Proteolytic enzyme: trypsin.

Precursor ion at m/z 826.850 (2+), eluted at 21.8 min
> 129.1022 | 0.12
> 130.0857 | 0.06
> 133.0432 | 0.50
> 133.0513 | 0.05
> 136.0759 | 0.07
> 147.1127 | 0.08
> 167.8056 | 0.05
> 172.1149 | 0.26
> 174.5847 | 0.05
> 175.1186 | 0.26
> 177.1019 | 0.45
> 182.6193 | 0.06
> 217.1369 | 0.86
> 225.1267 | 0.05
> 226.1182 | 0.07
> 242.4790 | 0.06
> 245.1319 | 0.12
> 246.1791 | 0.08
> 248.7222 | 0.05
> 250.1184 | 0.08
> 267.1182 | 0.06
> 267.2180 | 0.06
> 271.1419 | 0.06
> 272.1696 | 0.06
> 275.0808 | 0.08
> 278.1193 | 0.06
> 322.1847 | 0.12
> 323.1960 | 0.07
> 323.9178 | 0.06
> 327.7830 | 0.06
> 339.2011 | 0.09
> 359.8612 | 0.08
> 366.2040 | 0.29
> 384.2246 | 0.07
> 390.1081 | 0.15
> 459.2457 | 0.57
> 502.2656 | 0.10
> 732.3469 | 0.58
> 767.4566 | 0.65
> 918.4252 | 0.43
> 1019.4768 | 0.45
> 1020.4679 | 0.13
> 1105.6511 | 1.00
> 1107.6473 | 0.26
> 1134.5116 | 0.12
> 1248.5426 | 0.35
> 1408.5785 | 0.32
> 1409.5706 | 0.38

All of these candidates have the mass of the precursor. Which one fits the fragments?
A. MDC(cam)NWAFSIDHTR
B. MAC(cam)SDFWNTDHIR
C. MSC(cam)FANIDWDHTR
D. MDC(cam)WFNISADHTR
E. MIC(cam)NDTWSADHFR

E, namely MIC(cam)NDTWSADHFR. How many b and y ions does each candidate match? 1 for A, 1 for B, 1 for C, 1 for D and 10 for E.

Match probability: 99%
Fragment annotation: 175.1186 = y(1), 322.1847 = y(2), 459.2457 = y(3), 732.3469 = y(6), 918.4252 = y(7), 1019.4768 = y(8), 1134.5116 = y(9), 1248.5426 = y(10), 1408.5785 = y(11), 245.1319 = b(2), 217.1369 = a(2), 275.0808 = C(cam)N internal, 390.1081 = C(cam)ND internal, 133.0432 = imm(C(cam)), 1409.5706 = y(11) M+1